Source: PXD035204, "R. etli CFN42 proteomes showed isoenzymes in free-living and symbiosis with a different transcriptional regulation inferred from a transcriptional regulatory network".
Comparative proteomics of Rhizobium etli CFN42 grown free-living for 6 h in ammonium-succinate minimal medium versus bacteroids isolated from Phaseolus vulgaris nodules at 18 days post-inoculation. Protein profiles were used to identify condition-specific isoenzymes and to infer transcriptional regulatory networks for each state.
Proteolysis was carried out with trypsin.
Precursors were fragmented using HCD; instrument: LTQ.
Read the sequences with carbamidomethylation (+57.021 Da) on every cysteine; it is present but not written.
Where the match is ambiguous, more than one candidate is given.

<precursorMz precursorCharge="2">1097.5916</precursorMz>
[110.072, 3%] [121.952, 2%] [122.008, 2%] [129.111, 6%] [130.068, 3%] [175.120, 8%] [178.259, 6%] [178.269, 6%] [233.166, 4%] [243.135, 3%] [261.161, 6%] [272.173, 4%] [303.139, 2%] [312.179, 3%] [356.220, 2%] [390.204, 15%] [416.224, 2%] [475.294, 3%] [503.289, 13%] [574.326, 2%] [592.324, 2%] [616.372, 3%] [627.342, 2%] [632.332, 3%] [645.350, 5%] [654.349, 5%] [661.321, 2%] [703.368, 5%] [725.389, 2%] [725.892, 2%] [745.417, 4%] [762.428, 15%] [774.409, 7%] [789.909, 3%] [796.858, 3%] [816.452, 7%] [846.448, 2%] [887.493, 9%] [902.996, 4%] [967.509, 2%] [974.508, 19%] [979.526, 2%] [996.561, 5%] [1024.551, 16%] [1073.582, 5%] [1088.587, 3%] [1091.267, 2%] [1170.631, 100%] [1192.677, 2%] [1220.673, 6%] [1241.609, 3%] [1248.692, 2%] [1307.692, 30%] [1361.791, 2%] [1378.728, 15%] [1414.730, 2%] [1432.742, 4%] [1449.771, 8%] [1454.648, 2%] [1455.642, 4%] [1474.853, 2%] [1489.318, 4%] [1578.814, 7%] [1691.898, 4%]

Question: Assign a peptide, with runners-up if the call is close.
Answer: FIEIIEAAHPVPDAVGFAAAR (99%)

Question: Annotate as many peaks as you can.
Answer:
m/z 110.072: immonium H
m/z 175.120: y1
m/z 233.166: a2
m/z 243.135: internal IE
m/z 261.161: b2
m/z 356.220: internal IEI
m/z 390.204: b3
m/z 475.294: a4
m/z 503.289: b4
m/z 592.324: y6
m/z 616.372: b5
m/z 645.350: y13-H2O^2
m/z 654.349: y13^2
m/z 725.389: y15^2
m/z 725.892: y15^2 isotope
m/z 745.417: b6
m/z 762.428: y8
m/z 789.909: y16^2
m/z 816.452: b7
m/z 846.448: y17^2
m/z 887.493: b8
m/z 902.996: y18^2
m/z 967.509: y19^2
m/z 974.508: y10
m/z 996.561: a9
m/z 1024.551: b9
m/z 1073.582: y11
m/z 1088.587: precursor-H2O^2
m/z 1170.631: y12
m/z 1192.677: a11
m/z 1220.673: b11
m/z 1307.692: y13
m/z 1378.728: y14
m/z 1414.730: b13-H2O
m/z 1432.742: b13
m/z 1449.771: y15
m/z 1578.814: y16
m/z 1691.898: y17

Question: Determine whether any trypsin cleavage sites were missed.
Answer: None.

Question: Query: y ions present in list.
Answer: y1, y6, y8, y10, y11, y12, y13, y14, y15, y16, y17, y18 and y19.

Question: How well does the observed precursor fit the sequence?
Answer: A theoretical m/z of 1097.5864 puts the error at +4.7 ppm.